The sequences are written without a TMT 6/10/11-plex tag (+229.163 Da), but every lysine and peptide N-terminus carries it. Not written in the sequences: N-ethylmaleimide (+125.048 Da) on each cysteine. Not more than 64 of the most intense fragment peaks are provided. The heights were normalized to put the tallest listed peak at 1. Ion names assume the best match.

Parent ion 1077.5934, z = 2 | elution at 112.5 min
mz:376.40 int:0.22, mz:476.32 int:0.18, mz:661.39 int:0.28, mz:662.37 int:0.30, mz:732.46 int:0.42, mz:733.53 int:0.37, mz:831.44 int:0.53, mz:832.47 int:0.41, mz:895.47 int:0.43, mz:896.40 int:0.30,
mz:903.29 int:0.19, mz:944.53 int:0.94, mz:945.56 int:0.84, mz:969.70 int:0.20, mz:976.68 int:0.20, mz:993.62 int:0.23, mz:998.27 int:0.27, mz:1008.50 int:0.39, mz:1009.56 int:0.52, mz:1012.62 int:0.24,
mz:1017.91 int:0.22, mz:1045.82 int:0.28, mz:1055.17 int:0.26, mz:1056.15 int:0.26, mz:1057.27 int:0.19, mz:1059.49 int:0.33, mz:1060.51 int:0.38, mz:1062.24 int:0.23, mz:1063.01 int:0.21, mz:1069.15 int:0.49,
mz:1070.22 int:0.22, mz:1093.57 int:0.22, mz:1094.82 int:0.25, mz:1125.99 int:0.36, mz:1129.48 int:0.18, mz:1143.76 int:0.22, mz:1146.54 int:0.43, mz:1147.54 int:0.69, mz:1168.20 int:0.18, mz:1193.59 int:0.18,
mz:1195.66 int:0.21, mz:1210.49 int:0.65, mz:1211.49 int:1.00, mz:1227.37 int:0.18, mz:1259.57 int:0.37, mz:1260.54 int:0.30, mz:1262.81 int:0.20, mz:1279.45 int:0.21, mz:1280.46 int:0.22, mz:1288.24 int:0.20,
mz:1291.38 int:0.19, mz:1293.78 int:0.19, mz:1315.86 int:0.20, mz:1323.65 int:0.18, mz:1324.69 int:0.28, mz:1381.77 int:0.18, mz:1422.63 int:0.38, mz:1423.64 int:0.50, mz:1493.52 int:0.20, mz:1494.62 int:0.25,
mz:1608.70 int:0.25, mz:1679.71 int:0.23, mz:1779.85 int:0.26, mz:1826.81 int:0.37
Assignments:
ion	m/z
y6	944.53
b9	1210.49
y5	831.44
b6	895.47
y8	1146.54
b5	732.46
b7	1008.50
y10	1422.63
y9	1259.57
y7	1059.49
y9+i	1260.54
b6+i	896.40
b4	661.39
y1	376.40
b9-NH3	1193.59
b10	1323.65
y8-NH3	1129.48
b2	476.32
Peptide: VFANAYLSDLGGCIK - secure, 99%
Modified residues: only the fixed ones | Explained intensity: 33% | Cleavages seen: 9 of 14 | From protein: Aldehyde dehydrogenase 1A1 (Aldh1a1, P24549) | Species: Mus musculus | Order not shown by the fragments: V1-F2, A3-N4, G11-I14

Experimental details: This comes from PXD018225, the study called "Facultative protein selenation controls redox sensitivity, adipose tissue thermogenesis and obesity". Sample source (organism): Mus musculus. Digestion was done with trypsin. Mass spectrometer LTQ Orbitrap Velos, fragmentation CID. The fragment scans are low resolution (about ±0.5 m/z).